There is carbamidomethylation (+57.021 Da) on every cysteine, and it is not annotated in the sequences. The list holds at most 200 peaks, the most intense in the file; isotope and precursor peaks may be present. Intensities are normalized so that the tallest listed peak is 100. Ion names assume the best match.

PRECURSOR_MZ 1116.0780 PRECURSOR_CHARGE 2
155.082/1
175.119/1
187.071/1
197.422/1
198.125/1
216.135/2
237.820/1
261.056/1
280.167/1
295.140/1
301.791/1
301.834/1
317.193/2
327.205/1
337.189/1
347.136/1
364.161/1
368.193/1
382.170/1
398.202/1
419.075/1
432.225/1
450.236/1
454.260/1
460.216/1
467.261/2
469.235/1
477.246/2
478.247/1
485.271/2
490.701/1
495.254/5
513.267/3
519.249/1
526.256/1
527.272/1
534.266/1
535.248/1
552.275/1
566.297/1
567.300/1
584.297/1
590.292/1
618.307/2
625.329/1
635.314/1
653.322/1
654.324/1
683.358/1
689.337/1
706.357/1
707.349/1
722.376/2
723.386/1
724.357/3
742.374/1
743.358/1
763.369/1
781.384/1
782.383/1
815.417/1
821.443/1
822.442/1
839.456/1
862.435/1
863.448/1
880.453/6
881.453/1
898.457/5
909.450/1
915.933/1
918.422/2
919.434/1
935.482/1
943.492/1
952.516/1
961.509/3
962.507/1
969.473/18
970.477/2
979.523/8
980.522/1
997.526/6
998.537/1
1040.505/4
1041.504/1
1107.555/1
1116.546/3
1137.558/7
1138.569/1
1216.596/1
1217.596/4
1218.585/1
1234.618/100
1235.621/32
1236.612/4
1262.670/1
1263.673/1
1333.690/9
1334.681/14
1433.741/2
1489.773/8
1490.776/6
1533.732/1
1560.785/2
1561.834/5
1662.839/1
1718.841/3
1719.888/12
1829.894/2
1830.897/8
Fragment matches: 155.082 = GP internal; 175.119 = y1; 187.071 = DA internal; 295.140 = b4-H2O; 317.193 = y3; 382.170 = b5-H2O; 432.225 = y4; 485.271 = a6; 495.254 = b6-H2O; 513.267 = b6; 519.249 = y5; 552.275 = b7-H2O; 590.292 = y6; 653.322 = b8-H2O; 654.324 = b8-H2O iso1; 724.357 = b9-H2O; 742.374 = b9; 781.384 = b10-H2O; 782.383 = b10-H2O iso1; 880.453 = b11-H2O; 881.453 = b11-H2O iso1; 898.457 = b11; 969.473 = y10; 970.477 = y10 iso1; 979.523 = b12-H2O; 980.522 = b12-H2O iso1; 997.526 = b12; 998.537 = b12 iso1; 1040.505 = y11; 1041.504 = y11 iso1; 1107.555 = parent-NH3++; 1137.558 = y12; 1138.569 = y12 iso1; 1216.596 = y13-H2O; 1217.596 = y13-NH3; 1234.618 = y13; 1235.621 = y13 iso1; 1262.670 = b15; 1263.673 = b15 iso1; 1333.690 = y14; 1489.773 = y16; 1490.776 = y16 iso1; 1560.785 = y17
What it could be:
1. SAGPSIGTAGVVPPAPGPQASDAAR | fairly high
Modifications: none | Elemental formula: C95H155N29O33 | Calculated mass: 2230.1342 Da | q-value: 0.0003 | Source protein: Ysc84 actin-binding domain-containing protein (SMACR_08560, A0A8S9A4L9) | Protein positions: 612-636 | Species: Sordaria macrospora | Precursor neutral mass: 2230.141 Da | Termini: one end was not made by the enzyme | Residues whose order the peaks leave open: S1-I6, G7-T8, G10-V11, P16-Q19

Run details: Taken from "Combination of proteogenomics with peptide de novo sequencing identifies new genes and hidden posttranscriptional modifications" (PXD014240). Taxon: Sordaria macrospora. Recorded for this sample: strain: R19027 (wild type); genotype: wild type; genome: PRJNA391581; material: mycelium; time: 7 days; medium: BMM liquid medium; method: trypsin digestion, pH 8. Proteolysis: trypsin.